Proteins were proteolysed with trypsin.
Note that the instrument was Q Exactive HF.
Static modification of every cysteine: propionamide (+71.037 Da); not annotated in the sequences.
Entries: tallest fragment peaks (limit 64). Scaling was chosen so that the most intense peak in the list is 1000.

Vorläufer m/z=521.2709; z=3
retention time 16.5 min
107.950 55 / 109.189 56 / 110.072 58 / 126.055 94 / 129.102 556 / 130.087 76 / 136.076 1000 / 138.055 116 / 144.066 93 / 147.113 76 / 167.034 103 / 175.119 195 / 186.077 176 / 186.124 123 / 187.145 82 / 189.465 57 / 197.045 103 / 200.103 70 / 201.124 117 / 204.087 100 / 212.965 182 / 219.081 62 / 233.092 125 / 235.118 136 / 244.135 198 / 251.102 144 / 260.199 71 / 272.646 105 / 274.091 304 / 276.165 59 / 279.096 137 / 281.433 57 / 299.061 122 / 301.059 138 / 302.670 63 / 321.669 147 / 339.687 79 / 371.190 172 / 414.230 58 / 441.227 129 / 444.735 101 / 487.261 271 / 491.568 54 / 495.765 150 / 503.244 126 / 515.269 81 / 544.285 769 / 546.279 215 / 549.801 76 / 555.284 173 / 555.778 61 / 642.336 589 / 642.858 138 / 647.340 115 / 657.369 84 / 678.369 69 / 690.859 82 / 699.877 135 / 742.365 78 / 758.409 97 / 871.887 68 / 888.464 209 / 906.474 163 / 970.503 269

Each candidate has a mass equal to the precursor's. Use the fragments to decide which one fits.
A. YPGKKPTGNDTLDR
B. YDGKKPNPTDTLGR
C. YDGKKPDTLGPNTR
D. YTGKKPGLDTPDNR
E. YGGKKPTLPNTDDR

Option C, YDGKKPDTLGPNTR. Per candidate, the matched b and y ions number 2 for A, 5 for B, 12 for C, 2 for D and 3 for E.

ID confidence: 99%
Marked peaks: {"imm Y": 136.076, "y(1)": 175.119, "y(4)++": 244.135, "a(2)": 251.102, "y(5)++": 272.646, "y(2)": 276.165, "b(2)": 279.096, "y(4)": 487.261, "precursor-H2O+++": 515.269, "y(5)": 544.285, "y(10)++": 549.801, "y(6)": 657.369, "y(13)-H2O++": 690.859, "y(13)++": 699.877, "y(7)": 758.409, "y(9)": 970.503}